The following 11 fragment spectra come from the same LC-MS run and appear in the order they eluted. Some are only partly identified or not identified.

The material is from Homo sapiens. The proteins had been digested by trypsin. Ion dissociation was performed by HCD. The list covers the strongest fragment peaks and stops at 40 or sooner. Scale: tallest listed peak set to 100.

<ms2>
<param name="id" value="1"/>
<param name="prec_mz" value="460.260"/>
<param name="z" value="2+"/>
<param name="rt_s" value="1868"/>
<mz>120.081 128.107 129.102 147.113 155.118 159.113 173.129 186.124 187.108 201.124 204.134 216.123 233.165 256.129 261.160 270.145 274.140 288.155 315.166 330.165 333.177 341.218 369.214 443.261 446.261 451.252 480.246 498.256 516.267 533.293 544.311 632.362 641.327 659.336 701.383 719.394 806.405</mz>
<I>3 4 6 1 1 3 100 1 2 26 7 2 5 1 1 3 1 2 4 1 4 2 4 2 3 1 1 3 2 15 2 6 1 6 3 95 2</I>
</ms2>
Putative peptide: TVSVSLEGK, 99%
Organism: Homo sapiens
Labelled peaks:
173.129,a2
719.394,y7
201.124,b2
533.293,y5
204.134,y2
632.362,y6
129.102,y1-H2O
333.177,y3
315.166,y3-H2O
369.214,b4-H2O
270.145,b3-H2O
446.261,y4
701.383,y7-H2O
187.108,y2-NH3
288.155,b3
516.267,y5-NH3
274.140,int. SVS
256.129,int. SVS-H2O
330.165,int. SLE
147.113,y1
186.124,y2-H2O
451.252,parent-H2O²⁺

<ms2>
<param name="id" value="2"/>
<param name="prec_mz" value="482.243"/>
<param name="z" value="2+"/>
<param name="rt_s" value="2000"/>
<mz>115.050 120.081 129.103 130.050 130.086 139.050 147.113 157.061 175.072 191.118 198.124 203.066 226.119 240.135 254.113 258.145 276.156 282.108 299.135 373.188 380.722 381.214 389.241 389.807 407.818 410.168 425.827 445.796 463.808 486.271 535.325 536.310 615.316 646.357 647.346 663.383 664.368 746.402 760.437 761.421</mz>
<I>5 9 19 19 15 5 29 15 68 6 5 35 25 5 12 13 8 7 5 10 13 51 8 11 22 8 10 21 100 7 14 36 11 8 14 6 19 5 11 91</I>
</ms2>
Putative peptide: DSPQFLQ[Deamidated]K, 99%
Organism: Homo sapiens
Labelled peaks:
761.421,y6
175.072,a2
381.214,y6²⁺
536.310,y4
203.066,b2
147.113,y1
226.119,int. PQ
129.103,y1-H2O
664.368,y5
130.086,y1-NH3
647.346,y5-NH3
258.145,y2-H2O
615.316,int. PQFLQ[Deamidated]
373.188,int. PQF
120.081,Imm-F
389.241,y3
276.156,y2
410.168,b4-H2O
282.108,b3-H2O
486.271,int. PQFL
198.124,int. PQ-CO

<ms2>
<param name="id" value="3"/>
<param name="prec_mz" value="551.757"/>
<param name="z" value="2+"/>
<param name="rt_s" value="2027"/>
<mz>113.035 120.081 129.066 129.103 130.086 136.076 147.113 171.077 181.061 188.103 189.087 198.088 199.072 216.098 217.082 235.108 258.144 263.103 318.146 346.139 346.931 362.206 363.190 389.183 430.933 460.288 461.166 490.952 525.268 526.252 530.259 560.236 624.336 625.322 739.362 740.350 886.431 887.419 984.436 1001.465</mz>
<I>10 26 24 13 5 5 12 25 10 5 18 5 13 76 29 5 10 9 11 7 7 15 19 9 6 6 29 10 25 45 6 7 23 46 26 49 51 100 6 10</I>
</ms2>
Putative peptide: TNFDVYSQ[Deamidated]K, 95%
Organism: Homo sapiens
Labelled peaks:
887.419,y7
216.098,b2
740.350,y6
625.322,y5
526.252,y4
217.082,int. SQ[Deamidated]
461.166,b4-NH3
120.081,Imm-F
363.190,y3
189.087,int. SQ[Deamidated]-CO
129.103,y1-H2O
199.072,b2-NH3
147.113,y1
1001.465,y8
258.144,y2-H2O
263.103,int. FD
346.139,b3-NH3
560.236,b5-NH3
984.436,y8-NH3
130.086,y1-NH3
188.103,a2
198.088,b2-H2O
235.108,int. FD-CO
136.076,Imm-Y

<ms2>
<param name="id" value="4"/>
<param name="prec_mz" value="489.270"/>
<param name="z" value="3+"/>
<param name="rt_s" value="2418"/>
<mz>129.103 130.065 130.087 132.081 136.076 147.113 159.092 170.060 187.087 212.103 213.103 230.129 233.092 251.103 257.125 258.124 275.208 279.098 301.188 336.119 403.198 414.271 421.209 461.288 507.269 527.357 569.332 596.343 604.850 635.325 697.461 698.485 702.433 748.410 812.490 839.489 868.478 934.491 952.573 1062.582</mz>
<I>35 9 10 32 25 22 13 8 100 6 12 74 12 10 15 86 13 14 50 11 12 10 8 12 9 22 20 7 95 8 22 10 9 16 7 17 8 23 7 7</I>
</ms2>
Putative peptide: AWAGQLHQLWKK, 90%
Organism: Homo sapiens
Labelled peaks:
604.850,y10²⁺
258.124,b2
230.129,a2
129.103,y1-H2O
147.113,y1
569.332,y9²⁺
839.489,y6
257.125,int. AGQ
159.092,Imm-W
275.208,y2
461.288,y3
130.087,y1-NH3
507.269,int. QLHQ
702.433,y5
952.573,y7

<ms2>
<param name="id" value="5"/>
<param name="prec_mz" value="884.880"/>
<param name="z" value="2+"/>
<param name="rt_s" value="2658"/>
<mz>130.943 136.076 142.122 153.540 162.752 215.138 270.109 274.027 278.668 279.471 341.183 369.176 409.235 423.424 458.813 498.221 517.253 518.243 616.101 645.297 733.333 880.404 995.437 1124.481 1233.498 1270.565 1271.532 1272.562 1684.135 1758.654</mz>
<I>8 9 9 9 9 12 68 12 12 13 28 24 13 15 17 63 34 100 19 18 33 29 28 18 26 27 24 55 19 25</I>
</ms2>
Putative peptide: PGDVEFEDFSQPMN[Deamidated]R, 80% / PGDVEFEDFSQ[Deamidated]PMNR, 20%
The fragments leave the site open.
Organism: Homo sapiens
Labelled peaks for the leading candidate:
518.243,y4
270.109,b3
498.221,b5
733.333,y6
880.404,y7
341.183,a4
995.437,y8
1233.498,b11-H2O
1271.532,y10
369.176,b4
1124.481,y9
645.297,b6

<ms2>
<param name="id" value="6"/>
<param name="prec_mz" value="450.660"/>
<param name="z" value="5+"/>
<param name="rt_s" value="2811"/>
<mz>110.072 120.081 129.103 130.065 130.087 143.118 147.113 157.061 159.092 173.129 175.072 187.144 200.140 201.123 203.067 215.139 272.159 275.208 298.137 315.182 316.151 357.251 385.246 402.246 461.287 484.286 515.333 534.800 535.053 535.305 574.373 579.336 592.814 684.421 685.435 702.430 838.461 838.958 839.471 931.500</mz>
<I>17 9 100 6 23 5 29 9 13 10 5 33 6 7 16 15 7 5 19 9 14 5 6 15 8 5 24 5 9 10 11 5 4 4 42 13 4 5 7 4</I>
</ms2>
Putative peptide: ISDAKLRAWAGQLHQLWKK, 90%
Organism: Homo sapiens
Labelled peaks:
129.103,y1-H2O
147.113,y1
130.087,y1-NH3
298.137,b3-H2O
110.072,Imm-H
316.151,b3
159.092,Imm-W
702.430,y5
574.373,y4
173.129,a2
461.287,y3
201.123,b2
838.958,b15²⁺ isotope
275.208,y2
838.461,b15²⁺

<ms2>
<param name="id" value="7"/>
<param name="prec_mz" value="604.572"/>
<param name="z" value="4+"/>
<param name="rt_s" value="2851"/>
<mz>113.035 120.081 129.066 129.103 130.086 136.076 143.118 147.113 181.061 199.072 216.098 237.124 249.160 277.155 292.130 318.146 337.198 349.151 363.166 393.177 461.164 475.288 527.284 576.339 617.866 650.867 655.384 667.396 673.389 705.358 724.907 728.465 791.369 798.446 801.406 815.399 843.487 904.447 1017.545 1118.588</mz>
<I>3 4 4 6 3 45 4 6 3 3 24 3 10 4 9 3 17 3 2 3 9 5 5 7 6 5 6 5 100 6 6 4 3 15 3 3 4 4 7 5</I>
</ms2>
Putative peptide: YLEDNRILTYQYGIPTSLQK, 99%
Organism: Homo sapiens
Labelled peaks:
673.389,y6
136.076,Imm-Y
337.198,y6²⁺
249.160,a2
292.130,int. YQ
576.339,y5
1017.545,b8
655.384,y6-H2O
147.113,y1
705.358,b11²⁺
129.103,y1-H2O
475.288,y4
527.284,int. PTSLQ
1118.588,b9
843.487,y8
277.155,b2
904.447,b7
393.177,int. TYQ
130.086,y1-NH3
791.369,b6
815.399,b13²⁺
349.151,int. QYG

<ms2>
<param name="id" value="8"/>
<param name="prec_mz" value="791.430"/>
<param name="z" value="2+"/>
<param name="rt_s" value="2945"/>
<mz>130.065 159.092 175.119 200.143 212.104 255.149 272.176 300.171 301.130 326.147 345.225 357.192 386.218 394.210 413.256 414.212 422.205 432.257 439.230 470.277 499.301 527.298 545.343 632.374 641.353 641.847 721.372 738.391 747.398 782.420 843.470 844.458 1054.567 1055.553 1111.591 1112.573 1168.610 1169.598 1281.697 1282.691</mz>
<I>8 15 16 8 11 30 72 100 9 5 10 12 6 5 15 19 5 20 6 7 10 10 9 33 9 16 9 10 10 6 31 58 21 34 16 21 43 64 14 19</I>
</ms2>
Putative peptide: WLIGGPNPNSLSGIR as its M+1 isotope, 70% / WLIGGPNPN[Deamidated]SLSGIR, 15%
A deamidated peptide is hard to tell from a heavier isotope of the unmodified one.
Organism: Homo sapiens
Labelled peaks for the leading candidate:
300.171,b2
272.176,a2
1168.610,y12
632.374,y6
843.470,y8
1054.567,y10
432.257,y4
1282.691,y13 isotope
1111.591,y11
175.119,y1
159.092,Imm-W
413.256,b3
1281.697,y13
212.104,int. PN
527.298,b5
345.225,y3
738.391,b7
499.301,a5
641.353,y13²⁺
545.343,y5
721.372,b7-NH3
470.277,b4
782.420,parent-NH3²⁺
326.147,int. NPN

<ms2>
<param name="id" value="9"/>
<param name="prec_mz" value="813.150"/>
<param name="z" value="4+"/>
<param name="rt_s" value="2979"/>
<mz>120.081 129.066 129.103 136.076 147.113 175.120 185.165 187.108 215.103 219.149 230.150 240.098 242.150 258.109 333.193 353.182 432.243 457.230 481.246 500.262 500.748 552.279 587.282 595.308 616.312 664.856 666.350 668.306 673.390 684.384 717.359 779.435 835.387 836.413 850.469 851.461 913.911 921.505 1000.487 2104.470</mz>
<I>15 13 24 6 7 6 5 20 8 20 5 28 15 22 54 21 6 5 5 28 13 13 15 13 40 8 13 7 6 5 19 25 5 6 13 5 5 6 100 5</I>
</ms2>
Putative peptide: EQLQAFVHEHFQAKGQELQ[Deamidated]PWTPADWK, 20% / EQLQAFVHEHFQAKGQ[Deamidated]ELQPWTPADWK, 20% / EQLQAFVHEHFQ[Deamidated]AKGQELQPWTPADWK, 20% / anything else, 40%
The fragments leave the site open.
Labelled peaks for the leading candidate:
1000.487,y8
333.193,y2
616.312,y5
240.098,b2-H2O
129.103,y1-H2O
258.109,b2
353.182,b3-H2O
717.359,b6
242.150,int. QL
120.081,Imm-F
552.279,b5-H2O
500.748,y8²⁺
147.113,y1
668.306,int. PWTPAD
481.246,b4-H2O

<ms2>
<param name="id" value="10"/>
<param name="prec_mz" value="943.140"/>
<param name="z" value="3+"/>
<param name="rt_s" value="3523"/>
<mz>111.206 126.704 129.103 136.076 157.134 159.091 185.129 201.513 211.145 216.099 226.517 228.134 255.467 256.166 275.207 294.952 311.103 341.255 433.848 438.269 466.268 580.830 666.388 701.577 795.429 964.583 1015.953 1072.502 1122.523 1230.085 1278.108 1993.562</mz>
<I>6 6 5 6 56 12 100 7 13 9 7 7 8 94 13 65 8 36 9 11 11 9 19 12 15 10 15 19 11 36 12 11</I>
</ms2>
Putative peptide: LAALNTVLWDEQTGAWFDYDLEKK as its M+1 isotope, 60% / LAALN[Deamidated]TVLWDEQTGAWFDYDLEKK, 30%
A deamidated peptide is hard to tell from a heavier isotope of the unmodified one.
Organism: Homo sapiens
Labelled peaks for the leading candidate:
185.129,b2
256.166,b3
157.134,a2
1072.502,y17²⁺
666.388,b7-NH3
795.429,y6
1015.953,y16²⁺
275.207,y2
159.091,Imm-W
466.268,b5-NH3
216.099,int. NT
228.134,int. LN
136.076,Imm-Y
129.103,y1-H2O

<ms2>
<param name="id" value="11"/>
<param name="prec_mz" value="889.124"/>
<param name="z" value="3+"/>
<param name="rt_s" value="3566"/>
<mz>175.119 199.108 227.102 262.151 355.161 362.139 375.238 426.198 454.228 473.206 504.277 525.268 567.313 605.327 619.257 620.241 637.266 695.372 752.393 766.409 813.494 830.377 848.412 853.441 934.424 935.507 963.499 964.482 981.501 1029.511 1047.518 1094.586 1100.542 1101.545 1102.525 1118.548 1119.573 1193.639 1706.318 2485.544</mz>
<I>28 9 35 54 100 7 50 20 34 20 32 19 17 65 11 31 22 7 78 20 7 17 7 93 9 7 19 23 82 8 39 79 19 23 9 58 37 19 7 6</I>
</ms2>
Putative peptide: QFVDM[Oxidation]PLSIAPEQVLQTFTELSR, 99%
Organism: Homo sapiens
Labelled peaks:
355.161,int. PEQ
853.441,y7
981.501,y8
1094.586,y9
752.393,y6
605.327,y5
1118.548,b10
262.151,y2
375.238,y3
1047.518,b9
227.102,int. PE
454.228,int. PEQV
504.277,y4
620.241,b5-NH3
175.119,y1
964.482,y8-NH3
1101.545,b10-H2O isotope
637.266,b5
473.206,b4-NH3
426.198,int. APEQ
1100.542,b10-H2O
963.499,y8-H2O
567.313,int. PEQVL
830.377,b7-NH3
619.257,b5-H2O
934.424,b8
199.108,int. PE-CO
1029.511,b9-H2O
695.372,int. PEQVLQ
362.139,int. VDM[Oxidation]